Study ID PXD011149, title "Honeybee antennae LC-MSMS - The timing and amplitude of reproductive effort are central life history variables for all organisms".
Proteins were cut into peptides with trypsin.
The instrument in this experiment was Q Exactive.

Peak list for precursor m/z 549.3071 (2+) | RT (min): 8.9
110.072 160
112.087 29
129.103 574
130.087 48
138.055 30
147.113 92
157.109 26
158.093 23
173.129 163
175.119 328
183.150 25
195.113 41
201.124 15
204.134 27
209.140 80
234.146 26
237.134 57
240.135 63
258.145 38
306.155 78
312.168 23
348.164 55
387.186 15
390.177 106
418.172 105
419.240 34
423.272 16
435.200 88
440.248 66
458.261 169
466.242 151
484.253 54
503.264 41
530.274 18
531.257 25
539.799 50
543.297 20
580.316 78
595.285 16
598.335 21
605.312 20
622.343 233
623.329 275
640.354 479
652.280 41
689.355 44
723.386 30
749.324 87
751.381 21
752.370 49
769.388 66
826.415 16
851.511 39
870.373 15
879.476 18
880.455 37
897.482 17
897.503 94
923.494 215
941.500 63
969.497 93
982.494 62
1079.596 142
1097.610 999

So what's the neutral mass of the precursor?
1096.600 Da, from (m/z − 1.00728) × 2.

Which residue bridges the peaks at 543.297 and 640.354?
Difference 97.057, in line with proline (P) (residue mass 97.053).

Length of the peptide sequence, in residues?
Residue count: 9.

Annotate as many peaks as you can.
175.119: y_1 +R | 543.297: y_4 +PRD | 640.354: y_5 +P | 769.388: y_6 +E | 897.482: y_7 +K | 201.124: b_2 +SL | 458.261: b_4 +KE | 923.494: b_8 | 157.109: y_1-H2O | 158.093: y_1-NH3 | 622.343: y_5-H2O | 623.329: y_5-NH3 | 312.168: y_5-NH3²⁺ | 751.381: y_6-H2O | 752.370: y_6-NH3 | 879.476: y_7-H2O | 880.455: y_7-NH3 | 440.248: b_4-H2O | 173.129: a_2 | 1097.610: parent | 466.242: internal-PPRD | 112.087: R-NH3 immonium

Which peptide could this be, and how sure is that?
SLKEPPRDR
ID confidence: almost certain